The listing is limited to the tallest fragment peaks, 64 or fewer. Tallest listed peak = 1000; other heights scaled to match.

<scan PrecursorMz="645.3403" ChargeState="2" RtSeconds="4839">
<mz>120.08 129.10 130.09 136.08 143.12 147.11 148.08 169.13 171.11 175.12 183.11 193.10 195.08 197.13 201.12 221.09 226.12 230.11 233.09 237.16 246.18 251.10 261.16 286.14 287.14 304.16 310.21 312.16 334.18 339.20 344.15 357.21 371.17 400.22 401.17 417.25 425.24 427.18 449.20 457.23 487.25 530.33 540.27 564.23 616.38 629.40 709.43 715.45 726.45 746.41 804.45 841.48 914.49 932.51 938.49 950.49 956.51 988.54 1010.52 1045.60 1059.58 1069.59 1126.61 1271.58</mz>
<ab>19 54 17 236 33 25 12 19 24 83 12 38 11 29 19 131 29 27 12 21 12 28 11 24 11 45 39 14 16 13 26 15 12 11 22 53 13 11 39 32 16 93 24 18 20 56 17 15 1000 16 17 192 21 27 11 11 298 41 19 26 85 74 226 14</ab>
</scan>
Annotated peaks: {"y1+": 175.12, "y2+": 304.16, "y3+": 417.25, "y4+": 530.33, "y5+": 629.40, "y6+": 726.45, "y7+": 841.48, "y8+": 956.51, "y9+": 1069.59, "y10+": 1126.61, "b2+": 221.09, "b3+": 334.18, "b4+": 449.20, "b5+": 564.23, "y2-NH3+": 287.14, "y3-NH3+": 400.22, "y6-NH3+": 709.43, "y8-H2O+": 938.49, "a2+": 193.10, "int. GL-CO": 143.12, "int. PV-CO": 169.13, "int. GL": 171.11, "int. PV": 197.13, "int. GLD": 286.14, "int. PVL": 310.21, "int. DPV": 312.16, "int. LDD": 344.15, "int. GLDD": 401.17, "int. DPVL": 425.24, "int. DDPV": 427.18, "Imm-Y": 136.08}
Proposed peptide: YGLDDPVLIER - secure
PTMs: none; Elemental formula: C58H92N14O19; Theoretical neutral mass: 1288.6663 Da; Explained intensity: 80%; From protein: Tetratricopeptide repeat protein 18 (g.25159, A0A1B6GW01); Position in protein: 1043-1053; Precursor neutral mass: 1288.666 Da

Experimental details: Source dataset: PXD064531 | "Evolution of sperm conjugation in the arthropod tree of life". Conditions of this sample: organism: Cuerna striata; material: spermatostyles (pooled from several males); extract: SDS-PAGE gel slice, in-gel tryptic digest; fraction: gel slice 2. Enzyme used for proteolysis: trypsin. Spectra from Orbitrap Fusion Lumos.